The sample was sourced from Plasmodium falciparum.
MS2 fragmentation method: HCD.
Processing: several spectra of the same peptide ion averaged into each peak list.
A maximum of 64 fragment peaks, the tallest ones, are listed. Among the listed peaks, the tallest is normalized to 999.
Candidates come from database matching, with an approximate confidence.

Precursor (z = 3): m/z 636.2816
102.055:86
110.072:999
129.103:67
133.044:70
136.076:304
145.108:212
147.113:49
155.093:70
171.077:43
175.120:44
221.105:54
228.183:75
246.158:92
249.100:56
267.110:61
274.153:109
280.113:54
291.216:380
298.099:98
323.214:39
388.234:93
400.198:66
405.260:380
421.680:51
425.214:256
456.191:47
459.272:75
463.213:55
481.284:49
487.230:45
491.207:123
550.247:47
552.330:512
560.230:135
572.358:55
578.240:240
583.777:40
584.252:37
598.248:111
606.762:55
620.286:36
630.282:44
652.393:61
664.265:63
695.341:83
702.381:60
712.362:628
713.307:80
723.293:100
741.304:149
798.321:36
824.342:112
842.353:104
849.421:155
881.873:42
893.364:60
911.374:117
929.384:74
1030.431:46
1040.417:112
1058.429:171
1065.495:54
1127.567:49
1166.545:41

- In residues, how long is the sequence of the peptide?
  13 residues long.

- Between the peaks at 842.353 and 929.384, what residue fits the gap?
  The gap amounts to 87.031; the matching residue is serine (S) at residue mass 87.032.

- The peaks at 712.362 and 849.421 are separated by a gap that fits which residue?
  Observed difference: 137.059. Matching residue: histidine (H). Residue mass: 137.059.

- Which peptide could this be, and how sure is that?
  [+144.1021]-EGC[+57.0215]SYTSEHC[+57.0215]FNK[+144.1021] - 99%

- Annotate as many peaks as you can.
  * 102.055 = imm. E
* 110.072 = imm. H
* 133.044 = imm. C(cam)
* 136.076 = imm. Y
* 145.108 = whole tag
* 246.158 = a(1)
* 249.100 = int. EH-18
* 267.110 = int. EH
* 274.153 = b(1)
* 291.216 = y(1)
* 298.099 = int. HC[+57.0215]
* 388.234 = y(2)-17
* 405.260 = y(2)
* 425.214 = y(5)^2
* 463.213 = a(3)
* 491.207 = b(3)
* 550.247 = a(4)
* 552.330 = y(3)
* 560.230 = b(4)-18
* 578.240 = b(4)
* 583.777 = y(8)^2
* 598.248 = b(9)^2
* 630.282 = parent-18^3
* 695.341 = y(4)-17
* 712.362 = y(4)
* 713.307 = a(5)
* 723.293 = b(5)-18
* 741.304 = b(5)
* 824.342 = b(6)-18
* 842.353 = b(6)
* 849.421 = y(5)
* 911.374 = b(7)-18
* 929.384 = b(7)
* 1030.431 = a(8)
* 1040.417 = b(8)-18
* 1058.429 = b(8)
* 1065.495 = y(7)
* 1166.545 = y(8)

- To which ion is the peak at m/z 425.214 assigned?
  m/z 425.214 is identified as y(5)^2, representing the last 5 residues (HCFNK), charge 2+.

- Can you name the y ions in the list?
  y1, y2, y3, y4, y5, y7 and y8.

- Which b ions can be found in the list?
  b1, b3, b4, b5, b6, b7, b8 and b9.